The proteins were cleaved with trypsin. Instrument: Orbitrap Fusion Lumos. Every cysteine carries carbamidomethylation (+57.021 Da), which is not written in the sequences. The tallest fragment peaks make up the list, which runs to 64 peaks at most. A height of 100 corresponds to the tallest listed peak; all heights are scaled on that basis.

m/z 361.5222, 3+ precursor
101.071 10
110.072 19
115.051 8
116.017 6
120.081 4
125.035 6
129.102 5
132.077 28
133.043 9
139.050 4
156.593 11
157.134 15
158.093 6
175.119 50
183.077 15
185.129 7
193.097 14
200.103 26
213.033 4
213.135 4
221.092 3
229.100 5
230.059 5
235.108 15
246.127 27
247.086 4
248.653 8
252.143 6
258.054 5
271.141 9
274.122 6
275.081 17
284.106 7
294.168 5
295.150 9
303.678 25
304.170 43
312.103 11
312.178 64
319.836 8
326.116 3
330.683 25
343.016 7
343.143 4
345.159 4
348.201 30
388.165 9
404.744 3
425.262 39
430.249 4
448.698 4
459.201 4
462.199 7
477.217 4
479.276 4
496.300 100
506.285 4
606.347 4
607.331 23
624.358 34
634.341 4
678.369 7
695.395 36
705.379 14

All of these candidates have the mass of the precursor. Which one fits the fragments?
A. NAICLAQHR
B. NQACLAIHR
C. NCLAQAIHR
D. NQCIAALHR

Answer: C (NCLAQAIHR).

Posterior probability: 99%
Peaks accounted for:
175.119 y1 +R
312.178 y2 +H
156.593 y2^2
425.262 y3 +I
213.135 y3^2
496.300 y4 +A
248.653 y4^2
624.358 y5 +Q
695.395 y6 +A
348.201 y6^2
404.744 y7^2 +L
275.081 b2 +NC
388.165 b3 +L
459.201 b4 +A
158.093 y1-NH3
294.168 y2-H2O
295.150 y2-NH3
479.276 y4-NH3
607.331 y5-NH3
304.170 y5-NH3^2
678.369 y6-NH3
258.054 b2-NH3
247.086 a2
157.134 int. LA-CO
185.129 int. LA
200.103 int. AQ
246.127 int. CL-CO
271.141 int. AQA
274.122 int. CL
345.159 int. CLA
101.071 imm Q
110.072 imm H
133.043 imm C(cam)